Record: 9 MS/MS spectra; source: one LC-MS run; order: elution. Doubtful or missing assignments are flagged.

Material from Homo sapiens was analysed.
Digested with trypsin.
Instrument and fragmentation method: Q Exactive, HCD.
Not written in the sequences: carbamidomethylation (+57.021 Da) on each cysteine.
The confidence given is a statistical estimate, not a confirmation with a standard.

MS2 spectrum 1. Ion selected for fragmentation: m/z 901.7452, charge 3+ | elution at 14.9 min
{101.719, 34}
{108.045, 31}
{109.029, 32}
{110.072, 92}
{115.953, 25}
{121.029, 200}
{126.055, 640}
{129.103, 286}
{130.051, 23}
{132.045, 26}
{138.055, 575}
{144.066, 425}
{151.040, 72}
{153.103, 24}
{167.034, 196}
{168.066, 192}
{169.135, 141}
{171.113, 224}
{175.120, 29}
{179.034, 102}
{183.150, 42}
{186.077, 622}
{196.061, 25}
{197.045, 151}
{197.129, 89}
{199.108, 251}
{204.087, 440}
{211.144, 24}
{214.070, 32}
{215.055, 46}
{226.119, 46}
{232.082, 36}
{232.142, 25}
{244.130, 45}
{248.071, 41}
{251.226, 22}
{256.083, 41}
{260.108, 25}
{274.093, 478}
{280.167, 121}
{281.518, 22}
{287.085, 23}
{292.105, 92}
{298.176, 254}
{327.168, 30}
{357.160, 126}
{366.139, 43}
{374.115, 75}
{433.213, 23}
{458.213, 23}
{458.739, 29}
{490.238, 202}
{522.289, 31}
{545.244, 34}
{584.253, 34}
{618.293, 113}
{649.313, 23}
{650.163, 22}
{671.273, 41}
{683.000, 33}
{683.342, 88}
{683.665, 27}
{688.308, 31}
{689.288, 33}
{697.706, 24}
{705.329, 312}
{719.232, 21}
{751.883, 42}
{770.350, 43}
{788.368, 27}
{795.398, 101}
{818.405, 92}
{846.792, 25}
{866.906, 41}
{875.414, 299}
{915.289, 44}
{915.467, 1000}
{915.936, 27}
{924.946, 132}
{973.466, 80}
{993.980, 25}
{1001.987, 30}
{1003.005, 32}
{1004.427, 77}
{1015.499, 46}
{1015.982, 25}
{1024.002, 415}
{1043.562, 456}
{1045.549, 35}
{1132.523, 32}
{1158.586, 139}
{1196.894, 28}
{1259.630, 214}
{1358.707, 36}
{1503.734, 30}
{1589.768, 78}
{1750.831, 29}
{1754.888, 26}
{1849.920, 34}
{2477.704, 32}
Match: TPVCSGSVTDKPLSQGNSGR plus O-linked sugar of composition HexNAc1Hex1NeuAc1 (+656.228 Da), site not determined, good, 90%
Labelled peaks:
138.06  ox HexNAc fragment
144.07  ox HexNAc fragment
168.07  ox HexNAc-2H2O
169.14  int PV-28
171.11  a2
175.12  y1
183.15  int PL-28
186.08  ox HexNAc-H2O
197.13  int PV
199.11  b2
204.09  ox HexNAc
211.14  int PL
232.14  y2
244.13  int DK
248.07  int CS
260.11  int VC
274.09  ox NeuAc-H2O
280.17  b3-18
292.11  ox NeuAc
298.18  b3
357.16  int PVC
366.14  ox HexHexNAc
433.21  y4
458.21  b4
490.24  y5
522.29  y10(2+)
545.24  b5
584.25  b6-18
618.29  y6
671.27  b7-18
683.00  Y0(3+)
688.31  y7-17
689.29  b7
705.33  y7
751.88  y15(2+)
770.35  b8-18
788.37  b8
795.40  y16(2+)
818.41  y8
866.91  y17-17(2+)
875.41  y17(2+)
915.47  y9
915.94  y18-18(2+)
924.95  y18(2+)
973.47  y19(2+)
1004.43  b10
1024.00  Y0(2+)
1043.56  y10
1132.52  b11
1158.59  y11
1259.63  y12
1358.71  y13
1589.77  y16

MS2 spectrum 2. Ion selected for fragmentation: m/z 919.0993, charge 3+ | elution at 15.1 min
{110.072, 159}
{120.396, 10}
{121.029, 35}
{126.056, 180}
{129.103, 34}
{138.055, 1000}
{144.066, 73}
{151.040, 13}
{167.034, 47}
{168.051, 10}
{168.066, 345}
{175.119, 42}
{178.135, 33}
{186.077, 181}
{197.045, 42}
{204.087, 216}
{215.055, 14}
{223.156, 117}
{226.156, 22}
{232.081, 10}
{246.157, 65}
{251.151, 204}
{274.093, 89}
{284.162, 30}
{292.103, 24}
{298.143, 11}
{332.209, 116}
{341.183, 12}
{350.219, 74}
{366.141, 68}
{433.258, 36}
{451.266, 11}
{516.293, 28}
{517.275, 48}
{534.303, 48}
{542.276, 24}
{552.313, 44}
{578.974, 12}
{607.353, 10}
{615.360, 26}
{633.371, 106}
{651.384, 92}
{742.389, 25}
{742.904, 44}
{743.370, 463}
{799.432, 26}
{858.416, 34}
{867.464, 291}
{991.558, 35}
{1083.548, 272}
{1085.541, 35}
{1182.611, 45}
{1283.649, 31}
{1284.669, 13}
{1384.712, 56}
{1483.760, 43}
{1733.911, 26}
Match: HLVTTVPKDPEAAEAR with O-linked sugar of composition HexNAc2Hex2NeuAc1 (+1021.360 Da) (unlocalised), good, 90%
Labelled peaks:
110.07  imm. H
138.06  ox HexNAc fragment
144.07  ox HexNAc fragment
168.07  ox HexNAc-2H2O
175.12  y1
186.08  ox HexNAc-H2O
204.09  ox HexNAc
223.16  a2
226.16  int PK
246.16  y2
251.15  b2
274.09  ox NeuAc-H2O
292.10  ox NeuAc
298.14  int PEA
332.21  b3-18
341.18  int PKD
350.22  b3
366.14  ox HexHexNAc
433.26  b4-18
451.27  b4
517.28  y5
534.30  b5-18
542.28  y10(2+)
552.31  b5
633.37  b6-18
651.38  b6
742.39  y14(2+)
743.37  y7
867.46  Y0(2+)
991.56  b9
1083.55  y10
1182.61  y11
1283.65  y12
1384.71  y13
1733.91  Y0

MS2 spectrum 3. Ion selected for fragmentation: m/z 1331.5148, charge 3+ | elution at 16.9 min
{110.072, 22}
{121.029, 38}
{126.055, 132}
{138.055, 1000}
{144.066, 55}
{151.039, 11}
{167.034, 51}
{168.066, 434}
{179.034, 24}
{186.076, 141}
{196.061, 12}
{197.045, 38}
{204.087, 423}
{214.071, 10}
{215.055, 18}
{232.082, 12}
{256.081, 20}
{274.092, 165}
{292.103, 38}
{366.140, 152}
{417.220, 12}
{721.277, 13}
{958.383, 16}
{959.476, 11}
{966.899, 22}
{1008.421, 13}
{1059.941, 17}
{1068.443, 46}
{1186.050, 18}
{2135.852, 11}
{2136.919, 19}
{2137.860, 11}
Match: none found

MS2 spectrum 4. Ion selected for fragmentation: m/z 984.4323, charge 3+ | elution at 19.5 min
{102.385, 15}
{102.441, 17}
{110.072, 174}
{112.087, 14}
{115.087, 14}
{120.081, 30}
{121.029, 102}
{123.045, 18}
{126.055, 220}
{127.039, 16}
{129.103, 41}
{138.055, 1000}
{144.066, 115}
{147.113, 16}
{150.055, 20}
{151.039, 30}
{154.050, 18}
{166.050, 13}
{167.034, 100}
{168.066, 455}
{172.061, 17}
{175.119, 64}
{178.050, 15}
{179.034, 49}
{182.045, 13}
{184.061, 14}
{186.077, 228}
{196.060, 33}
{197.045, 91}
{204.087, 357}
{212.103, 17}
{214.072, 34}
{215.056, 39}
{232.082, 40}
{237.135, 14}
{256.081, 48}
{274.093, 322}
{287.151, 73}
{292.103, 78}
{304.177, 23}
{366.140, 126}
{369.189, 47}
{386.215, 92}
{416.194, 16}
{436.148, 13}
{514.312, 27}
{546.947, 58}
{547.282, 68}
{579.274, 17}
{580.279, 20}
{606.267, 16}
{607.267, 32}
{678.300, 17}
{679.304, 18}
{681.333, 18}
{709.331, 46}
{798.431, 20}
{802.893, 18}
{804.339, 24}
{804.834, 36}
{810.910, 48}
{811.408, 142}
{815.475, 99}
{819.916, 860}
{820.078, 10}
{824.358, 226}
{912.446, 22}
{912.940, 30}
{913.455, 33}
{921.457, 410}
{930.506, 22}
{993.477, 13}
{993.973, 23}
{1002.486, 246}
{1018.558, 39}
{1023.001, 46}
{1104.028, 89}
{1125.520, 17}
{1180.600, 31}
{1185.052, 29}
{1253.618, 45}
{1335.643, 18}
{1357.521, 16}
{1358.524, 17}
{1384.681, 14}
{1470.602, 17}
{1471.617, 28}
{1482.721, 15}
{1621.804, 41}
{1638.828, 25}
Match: FREFEDSTLKPNR with O-linked sugar of composition HexNAc2Hex2NeuAc2 (+1312.455 Da) (unlocalised), good, 90%
Labelled peaks:
112.09  imm. R-17
120.08  imm. F
138.06  ox HexNAc fragment
144.07  ox HexNAc fragment
168.07  ox HexNAc-2H2O
175.12  y1
186.08  ox HexNAc-H2O
204.09  ox HexNAc
212.10  int PN
274.09  ox NeuAc-H2O
287.15  b2-17
292.10  ox NeuAc
304.18  b2
366.14  ox HexHexNAc
369.19  y3-17
386.22  y3
416.19  b3-17
514.31  y4
546.95  Y0(3+)
547.28  Y0(3+) M+1
681.33  a5
709.33  b5
815.48  y7
819.92  Y0(2+)
824.36  b6
921.46  Y1(2+)
930.51  y8
1125.52  b9
1253.62  b10
1638.83  Y0

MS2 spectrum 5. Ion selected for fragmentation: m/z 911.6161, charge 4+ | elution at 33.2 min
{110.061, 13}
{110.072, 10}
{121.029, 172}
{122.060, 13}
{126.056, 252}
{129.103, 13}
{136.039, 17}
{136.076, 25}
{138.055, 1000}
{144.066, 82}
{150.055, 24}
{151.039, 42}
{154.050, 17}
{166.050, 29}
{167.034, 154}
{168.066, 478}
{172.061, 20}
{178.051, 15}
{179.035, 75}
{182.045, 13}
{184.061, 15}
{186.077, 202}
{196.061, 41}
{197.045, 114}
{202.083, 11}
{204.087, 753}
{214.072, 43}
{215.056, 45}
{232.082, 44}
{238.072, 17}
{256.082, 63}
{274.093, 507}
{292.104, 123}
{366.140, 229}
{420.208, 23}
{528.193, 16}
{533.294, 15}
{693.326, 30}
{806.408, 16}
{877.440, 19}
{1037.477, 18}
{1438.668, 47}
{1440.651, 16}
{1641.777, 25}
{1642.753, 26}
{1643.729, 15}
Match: not identified

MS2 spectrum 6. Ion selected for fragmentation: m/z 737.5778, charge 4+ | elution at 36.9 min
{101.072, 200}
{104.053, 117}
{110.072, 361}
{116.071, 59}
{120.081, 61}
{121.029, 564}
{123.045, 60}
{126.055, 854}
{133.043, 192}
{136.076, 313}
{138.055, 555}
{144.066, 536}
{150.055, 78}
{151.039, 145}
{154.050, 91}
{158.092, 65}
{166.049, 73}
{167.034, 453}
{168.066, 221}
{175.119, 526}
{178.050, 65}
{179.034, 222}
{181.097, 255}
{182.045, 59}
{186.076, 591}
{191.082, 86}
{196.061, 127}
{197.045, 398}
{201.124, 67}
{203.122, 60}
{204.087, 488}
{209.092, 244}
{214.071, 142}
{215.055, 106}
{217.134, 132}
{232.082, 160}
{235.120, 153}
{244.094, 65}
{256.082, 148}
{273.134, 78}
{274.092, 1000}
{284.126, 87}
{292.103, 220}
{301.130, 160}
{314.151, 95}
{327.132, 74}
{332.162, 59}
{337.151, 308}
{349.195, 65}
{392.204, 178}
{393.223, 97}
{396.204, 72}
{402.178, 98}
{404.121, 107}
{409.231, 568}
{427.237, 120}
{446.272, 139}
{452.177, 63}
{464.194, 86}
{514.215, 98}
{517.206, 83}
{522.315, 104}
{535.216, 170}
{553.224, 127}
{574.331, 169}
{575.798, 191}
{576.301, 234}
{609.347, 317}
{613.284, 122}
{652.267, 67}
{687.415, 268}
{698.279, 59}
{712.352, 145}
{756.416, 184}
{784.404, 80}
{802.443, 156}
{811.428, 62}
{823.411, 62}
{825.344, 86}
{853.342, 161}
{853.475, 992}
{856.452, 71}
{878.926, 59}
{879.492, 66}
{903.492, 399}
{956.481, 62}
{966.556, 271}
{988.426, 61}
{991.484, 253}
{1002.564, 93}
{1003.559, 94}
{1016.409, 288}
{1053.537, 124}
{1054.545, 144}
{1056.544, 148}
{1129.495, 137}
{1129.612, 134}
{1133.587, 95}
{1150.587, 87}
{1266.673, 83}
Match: unidentified

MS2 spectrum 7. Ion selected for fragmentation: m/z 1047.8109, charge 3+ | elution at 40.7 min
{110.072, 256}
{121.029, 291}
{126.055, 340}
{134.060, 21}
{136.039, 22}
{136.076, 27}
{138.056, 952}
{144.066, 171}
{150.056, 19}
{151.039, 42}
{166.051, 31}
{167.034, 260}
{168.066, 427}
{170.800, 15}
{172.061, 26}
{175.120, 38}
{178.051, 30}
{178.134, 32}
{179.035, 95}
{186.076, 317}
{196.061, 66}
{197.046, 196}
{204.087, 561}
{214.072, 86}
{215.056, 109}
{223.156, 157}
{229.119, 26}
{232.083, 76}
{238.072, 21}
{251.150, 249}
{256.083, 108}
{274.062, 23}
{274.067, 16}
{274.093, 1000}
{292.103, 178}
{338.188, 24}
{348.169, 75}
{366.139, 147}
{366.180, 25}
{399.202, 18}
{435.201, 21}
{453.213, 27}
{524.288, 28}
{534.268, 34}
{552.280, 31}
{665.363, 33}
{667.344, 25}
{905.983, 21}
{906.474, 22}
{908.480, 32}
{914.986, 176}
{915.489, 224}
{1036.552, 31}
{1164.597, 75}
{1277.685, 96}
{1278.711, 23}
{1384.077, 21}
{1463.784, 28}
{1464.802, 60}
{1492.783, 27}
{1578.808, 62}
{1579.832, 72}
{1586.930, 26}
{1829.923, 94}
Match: HLDSVLQQLQTEVYR, carrying O-linked sugar of composition HexNAc2Hex2NeuAc2 (+1312.455 Da) at an undetermined site, good, 90%
Labelled peaks:
110.07  imm. H
136.08  imm. Y
138.06  ox HexNAc fragment
144.07  ox HexNAc fragment
168.07  ox HexNAc-2H2O
175.12  y1
186.08  ox HexNAc-H2O
204.09  ox HexNAc
223.16  a2
229.12  int LD
251.15  b2
274.09  ox NeuAc-H2O
292.10  ox NeuAc
338.19  y2
348.17  b3-18
366.14  ox HexHexNAc
366.18  b3
435.20  b4-18
453.21  b4
524.29  a5
534.27  b5-18
552.28  b5
665.36  b6
667.34  y5
908.48  y7
914.99  Y0(2+)
915.49  Y0(2+) M+1
1036.55  y8
1164.60  y9
1277.69  y10
1463.78  y12
1578.81  y13

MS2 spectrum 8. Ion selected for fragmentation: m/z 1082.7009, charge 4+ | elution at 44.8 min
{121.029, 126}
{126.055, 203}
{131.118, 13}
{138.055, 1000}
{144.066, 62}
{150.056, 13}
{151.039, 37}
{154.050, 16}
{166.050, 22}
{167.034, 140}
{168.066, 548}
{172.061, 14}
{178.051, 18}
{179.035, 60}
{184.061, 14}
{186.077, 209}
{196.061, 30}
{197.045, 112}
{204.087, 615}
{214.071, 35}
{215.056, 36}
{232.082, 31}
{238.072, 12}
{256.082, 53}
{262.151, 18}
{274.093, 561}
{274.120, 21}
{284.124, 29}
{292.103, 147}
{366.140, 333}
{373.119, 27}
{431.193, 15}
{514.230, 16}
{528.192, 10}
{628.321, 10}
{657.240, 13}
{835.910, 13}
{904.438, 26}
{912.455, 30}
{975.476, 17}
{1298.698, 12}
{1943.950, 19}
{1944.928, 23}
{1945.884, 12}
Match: no reliable match

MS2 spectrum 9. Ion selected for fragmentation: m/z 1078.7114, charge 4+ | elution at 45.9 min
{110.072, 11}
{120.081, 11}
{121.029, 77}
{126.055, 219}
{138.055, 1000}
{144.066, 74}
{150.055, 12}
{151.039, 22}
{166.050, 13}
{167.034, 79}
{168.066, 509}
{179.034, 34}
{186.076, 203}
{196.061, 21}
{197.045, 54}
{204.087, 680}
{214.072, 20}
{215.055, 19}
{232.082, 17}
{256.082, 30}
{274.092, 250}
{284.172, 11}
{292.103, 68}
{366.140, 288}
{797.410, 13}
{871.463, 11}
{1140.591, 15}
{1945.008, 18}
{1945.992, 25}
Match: GLGFN[Glycan:HexNAc5Hex6NeuAc2]LTELAEAEIHK, good, 90%
Molecular formula: C176H283N27O96
Precursor error: +1.7 ppm
Labelled peaks:
110.07  imm. H
120.08  imm. F
138.06  ox HexNAc fragment
144.07  ox HexNAc fragment
168.07  ox HexNAc-2H2O
186.08  ox HexNAc-H2O
204.09  ox HexNAc
274.09  ox NeuAc-H2O
284.17  y2
292.10  ox NeuAc
366.14  ox HexHexNAc
797.41  y7
871.46  Y0(2+)
1140.59  y10
1945.01  Y1